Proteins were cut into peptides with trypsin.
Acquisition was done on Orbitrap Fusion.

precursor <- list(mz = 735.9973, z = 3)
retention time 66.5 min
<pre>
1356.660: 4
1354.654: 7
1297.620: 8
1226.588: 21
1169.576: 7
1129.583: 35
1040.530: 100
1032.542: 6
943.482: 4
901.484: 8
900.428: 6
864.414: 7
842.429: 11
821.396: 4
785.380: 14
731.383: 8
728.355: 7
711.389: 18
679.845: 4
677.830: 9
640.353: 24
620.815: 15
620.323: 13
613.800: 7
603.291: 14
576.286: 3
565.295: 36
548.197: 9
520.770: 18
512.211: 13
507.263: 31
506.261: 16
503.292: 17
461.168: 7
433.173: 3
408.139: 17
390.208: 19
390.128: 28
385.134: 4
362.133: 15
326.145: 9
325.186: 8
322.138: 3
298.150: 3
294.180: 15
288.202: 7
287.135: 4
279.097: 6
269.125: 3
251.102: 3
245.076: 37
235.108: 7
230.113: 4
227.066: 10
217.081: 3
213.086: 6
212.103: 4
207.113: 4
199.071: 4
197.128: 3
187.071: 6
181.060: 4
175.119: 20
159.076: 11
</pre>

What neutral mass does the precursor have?
From (m/z − 1.00728) × 3 we get 2204.970 Da.

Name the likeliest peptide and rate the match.
EDYASAGGTGAGEPTMAHLSQR - 99%

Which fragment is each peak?
- 175.119: y_1 +R
- 390.208: y_3 +SQ
- 503.292: y_4 +L
- 640.353: y_5 +H
- 711.389: y_6 +A
- 842.429: y_7 +M
- 943.482: y_8 +T
- 1040.530: y_9 +P
- 520.770: y_9++
- 1169.576: y_10 +E
- 1226.588: y_11 +G
- 613.800: y_11++
- 1297.620: y_12 +A
- 1354.654: y_13 +G
- 677.830: y_13++
- 728.355: y_14++ +T
- 785.380: y_16++ +GG
- 864.414: y_18++ +SA
- 245.076: b_2 +ED
- 408.139: b_3 +Y
- 576.286: y_10-H2O++
- 227.066: b_2-H2O
- 390.128: b_3-H2O
- 461.168: b_4-H2O
- 548.197: b_5-H2O
- 217.081: a_2
- 159.076: internal-AS
- 187.071: internal-GE
- 207.113: internal-YA-CO
- 212.103: internal-ASA-H2O
- 230.113: internal-ASA
- 235.108: internal-YA
- 251.102: internal-DY-CO
- 279.097: internal-DY
- 287.135: internal-ASAG
- 322.138: internal-YAS

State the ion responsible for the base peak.
The peak at m/z 1040.530 comes from y_9, that is, the last 9 residues (PTMAHLSQR), charge 1+.

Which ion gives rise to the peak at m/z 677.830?
The peak at m/z 677.830 comes from y_13++, that is, the last 13 residues (GAGEPTMAHLSQR), charge 2+.

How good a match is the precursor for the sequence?
m/z (calc) = 735.9992; error = -2.5 ppm.